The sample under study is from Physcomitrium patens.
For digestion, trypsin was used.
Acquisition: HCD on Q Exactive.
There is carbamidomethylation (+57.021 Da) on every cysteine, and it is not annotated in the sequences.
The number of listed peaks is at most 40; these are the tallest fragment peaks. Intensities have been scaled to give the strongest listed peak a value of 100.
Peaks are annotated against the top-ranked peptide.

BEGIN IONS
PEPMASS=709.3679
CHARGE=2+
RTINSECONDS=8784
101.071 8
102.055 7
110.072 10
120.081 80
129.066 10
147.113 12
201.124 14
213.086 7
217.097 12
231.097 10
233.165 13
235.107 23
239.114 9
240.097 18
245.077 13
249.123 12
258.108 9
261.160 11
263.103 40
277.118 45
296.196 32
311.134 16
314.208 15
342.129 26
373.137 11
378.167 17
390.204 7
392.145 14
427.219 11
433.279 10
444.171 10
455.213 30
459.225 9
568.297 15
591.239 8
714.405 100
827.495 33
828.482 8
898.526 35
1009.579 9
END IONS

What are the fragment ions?
101.071 is immonium Q; 102.055 is immonium E; 120.081 is immonium F; 147.113 is y1; 235.107 is a2; 240.097 is EQ-H2O internal; 245.077 is DE internal; 258.108 is EQ internal; 263.103 is b2; 342.129 is PED internal; 373.137 is DEQ internal; 392.145 is b3; 444.171 is DEQA internal; 455.213 is LPED internal; 568.297 is PEDLI internal; 591.239 is b5; 714.405 is y6; 827.495 is y7; 898.526 is y8

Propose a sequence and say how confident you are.
1. FDEQALPEDLIK | 0.99

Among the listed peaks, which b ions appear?
b2, b3 and b5.

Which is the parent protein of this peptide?
Lipoxygenase (LOC112291557, A0A2K1LA81), residues 694 to 705 (other genes whose proteins hold it: 2).

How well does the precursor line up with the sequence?
Since the calculated m/z is 709.3641, the error works out to +5.3 ppm.